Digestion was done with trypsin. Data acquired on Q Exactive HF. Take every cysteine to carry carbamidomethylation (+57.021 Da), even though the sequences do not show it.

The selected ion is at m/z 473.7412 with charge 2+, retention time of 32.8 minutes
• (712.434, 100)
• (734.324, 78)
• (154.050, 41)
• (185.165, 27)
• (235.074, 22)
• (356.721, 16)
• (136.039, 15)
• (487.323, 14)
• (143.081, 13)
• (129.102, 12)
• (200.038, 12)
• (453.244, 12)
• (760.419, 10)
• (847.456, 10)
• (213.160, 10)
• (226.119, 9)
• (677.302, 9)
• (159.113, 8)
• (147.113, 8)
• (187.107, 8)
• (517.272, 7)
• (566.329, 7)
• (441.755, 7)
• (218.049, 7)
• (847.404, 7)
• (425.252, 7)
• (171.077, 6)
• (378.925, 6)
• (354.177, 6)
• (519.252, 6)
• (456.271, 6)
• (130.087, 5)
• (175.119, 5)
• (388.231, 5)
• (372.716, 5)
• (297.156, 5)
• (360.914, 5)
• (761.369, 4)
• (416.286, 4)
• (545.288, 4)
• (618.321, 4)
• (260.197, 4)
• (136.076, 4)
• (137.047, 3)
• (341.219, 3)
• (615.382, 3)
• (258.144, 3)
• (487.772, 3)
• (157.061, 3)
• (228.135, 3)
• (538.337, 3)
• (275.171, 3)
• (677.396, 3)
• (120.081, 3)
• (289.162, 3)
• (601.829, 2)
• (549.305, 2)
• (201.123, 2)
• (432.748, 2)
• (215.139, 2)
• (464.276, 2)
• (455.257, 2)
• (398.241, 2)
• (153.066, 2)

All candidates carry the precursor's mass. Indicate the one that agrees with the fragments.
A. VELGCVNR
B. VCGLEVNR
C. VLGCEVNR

Answer: C
b and y ions matched: 4 for A, 5 for B and 8 for C.

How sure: 99%
Fragment assignments: 175.119 y1, 289.162 y2, 388.231 y3, 517.272 y4, 677.302 y5, 734.324 y6, 847.404 y7, 213.160 b2, 185.165 a2